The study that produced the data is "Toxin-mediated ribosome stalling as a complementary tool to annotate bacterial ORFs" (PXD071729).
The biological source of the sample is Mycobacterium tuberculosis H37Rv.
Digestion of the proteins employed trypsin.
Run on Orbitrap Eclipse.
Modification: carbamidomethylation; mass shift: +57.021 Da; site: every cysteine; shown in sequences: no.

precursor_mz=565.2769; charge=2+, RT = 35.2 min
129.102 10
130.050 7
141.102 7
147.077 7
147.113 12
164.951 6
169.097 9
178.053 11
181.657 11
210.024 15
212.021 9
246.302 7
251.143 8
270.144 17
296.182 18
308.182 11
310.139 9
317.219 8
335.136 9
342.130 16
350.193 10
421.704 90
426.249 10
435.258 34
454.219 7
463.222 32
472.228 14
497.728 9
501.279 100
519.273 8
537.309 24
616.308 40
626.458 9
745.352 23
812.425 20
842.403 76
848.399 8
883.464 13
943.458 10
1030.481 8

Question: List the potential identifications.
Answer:
- VSTPEDPASAR	99%

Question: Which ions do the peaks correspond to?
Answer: 169.10 b2-H2O; 251.14 y5++; 270.14 b3-H2O; 342.13 internal PED; 421.70 y8++; 463.22 y9-H2O++; 472.23 y9++; 501.28 y5; 616.31 y6; 745.35 y7; 842.40 y8; 943.46 y9; 1030.48 y10

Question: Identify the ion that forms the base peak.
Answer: m/z 501.279 corresponds to y5, i.e. the last 5 residues (PASAR), charge 1+.

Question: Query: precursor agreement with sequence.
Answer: The theoretical value, m/z 565.2778, yields a relative error of -1.7 ppm.